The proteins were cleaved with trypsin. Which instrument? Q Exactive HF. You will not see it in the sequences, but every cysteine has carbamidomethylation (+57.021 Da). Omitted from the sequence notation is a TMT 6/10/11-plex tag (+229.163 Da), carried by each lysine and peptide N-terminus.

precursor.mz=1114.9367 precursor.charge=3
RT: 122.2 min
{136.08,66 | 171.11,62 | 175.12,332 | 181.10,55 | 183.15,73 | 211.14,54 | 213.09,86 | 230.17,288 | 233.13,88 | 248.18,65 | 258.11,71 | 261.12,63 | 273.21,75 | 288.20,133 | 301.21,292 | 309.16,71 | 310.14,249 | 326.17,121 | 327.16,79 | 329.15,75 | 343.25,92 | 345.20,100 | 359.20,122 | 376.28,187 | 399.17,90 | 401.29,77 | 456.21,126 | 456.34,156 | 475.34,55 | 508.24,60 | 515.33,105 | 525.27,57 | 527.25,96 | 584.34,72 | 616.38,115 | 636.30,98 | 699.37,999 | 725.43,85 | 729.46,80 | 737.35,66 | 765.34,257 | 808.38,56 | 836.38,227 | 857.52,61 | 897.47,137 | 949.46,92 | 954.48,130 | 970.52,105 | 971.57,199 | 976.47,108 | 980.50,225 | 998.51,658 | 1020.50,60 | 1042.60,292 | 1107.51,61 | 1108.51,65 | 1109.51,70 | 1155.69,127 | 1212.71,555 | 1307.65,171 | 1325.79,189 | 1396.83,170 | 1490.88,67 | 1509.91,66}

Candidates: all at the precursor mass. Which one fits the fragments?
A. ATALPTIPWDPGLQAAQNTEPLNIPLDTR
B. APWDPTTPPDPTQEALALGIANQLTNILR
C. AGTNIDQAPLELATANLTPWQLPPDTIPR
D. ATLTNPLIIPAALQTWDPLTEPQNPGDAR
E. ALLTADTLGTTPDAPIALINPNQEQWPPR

Option: B; peptide: APWDPTTPPDPTQEALALGIANQLTNILR. b and y ions matched in the spectrum: 2 for A, 20 for B, 2 for C, 5 for D and 2 for E.

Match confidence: very strong
Fragment annotation:
mz,ion
699.37,b_4
998.51,b_7
1212.71,y_11
175.12,y_1
1042.60,y_9
301.21,b_1
230.17,cleaved tag
310.14,internal-PPD
980.50,b_7-H2O
971.57,y_8
1325.79,y_12
1307.65,b_10
1396.83,y_13
897.47,b_6
288.20,y_2
1155.69,y_10
456.21,internal-PTQE
616.38,y_5
515.33,y_4
970.52,a_7
636.30,internal-PPDPTQ
527.25,internal-PTQEA
399.17,internal-PWD
213.09,internal-DP
729.46,y_6
327.16,internal-PTQ
401.29,y_3
329.15,internal-QEA
273.21,a_1
584.34,b_3
258.11,internal-QE
309.16,internal-PTQ-H2O
1509.91,y_14
171.11,internal-LG
857.52,y_7
508.24,internal-PPDPT